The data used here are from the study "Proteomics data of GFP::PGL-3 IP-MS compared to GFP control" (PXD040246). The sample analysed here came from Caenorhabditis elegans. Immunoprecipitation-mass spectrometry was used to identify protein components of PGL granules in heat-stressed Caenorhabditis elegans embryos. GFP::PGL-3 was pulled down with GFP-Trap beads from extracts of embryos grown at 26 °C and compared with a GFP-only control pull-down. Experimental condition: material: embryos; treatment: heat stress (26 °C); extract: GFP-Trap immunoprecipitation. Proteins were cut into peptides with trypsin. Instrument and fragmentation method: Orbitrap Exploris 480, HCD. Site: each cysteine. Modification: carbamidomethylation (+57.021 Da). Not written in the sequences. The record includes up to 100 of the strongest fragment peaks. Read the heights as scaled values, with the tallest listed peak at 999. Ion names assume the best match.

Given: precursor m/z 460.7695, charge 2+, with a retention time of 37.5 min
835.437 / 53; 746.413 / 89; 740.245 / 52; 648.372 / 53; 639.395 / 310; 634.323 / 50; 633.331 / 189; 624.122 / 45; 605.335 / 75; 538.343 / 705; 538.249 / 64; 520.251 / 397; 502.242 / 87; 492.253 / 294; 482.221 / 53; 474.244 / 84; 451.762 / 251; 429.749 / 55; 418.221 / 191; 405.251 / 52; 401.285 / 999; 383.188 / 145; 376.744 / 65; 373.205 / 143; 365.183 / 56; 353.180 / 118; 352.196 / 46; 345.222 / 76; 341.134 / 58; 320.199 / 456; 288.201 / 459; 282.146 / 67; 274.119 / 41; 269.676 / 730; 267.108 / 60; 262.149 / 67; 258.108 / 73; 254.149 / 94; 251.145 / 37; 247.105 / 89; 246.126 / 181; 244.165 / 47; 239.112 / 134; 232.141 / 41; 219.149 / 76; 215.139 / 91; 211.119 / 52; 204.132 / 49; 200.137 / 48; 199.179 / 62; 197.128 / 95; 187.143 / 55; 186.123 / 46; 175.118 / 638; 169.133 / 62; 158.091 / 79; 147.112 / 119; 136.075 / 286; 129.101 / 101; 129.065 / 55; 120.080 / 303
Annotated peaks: 158.091: y1-NH3+, 175.118: y1+, 187.143: internal LT-CO, 197.128: internal LT-H2O, 211.119: internal TH-CO, 215.139: internal LT, 239.112: internal TH, 254.149: a3+, 269.676: y4++, 282.146: b3+, 288.201: y2+, 320.199: y5++, 352.196: internal LTH, 365.183: b4-H2O+, 376.744: y6++, 383.188: b4+, 401.285: y3+, 405.251: y7++, 451.762: parent-H2O++, 492.253: a5+, 502.242: b5-H2O+, 520.251: b5+, 538.343: y4+, 605.335: a6+, 633.331: b6+, 639.395: y5+, 746.413: b7+
Leading candidate: [Gln->pyro-Glu]-QGLTHLIR
Match probability: 99%
Runners-up: -
Modified residues: cyclisation to pyroglutamate on the N-terminus
Formula: C41H69N13O11
Theoretical neutral mass: 919.5240 Da
Mass error: +0.5 ppm
Backbone bonds with an ion: 7 of 7
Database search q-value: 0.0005
Measured neutral mass: 919.524 Da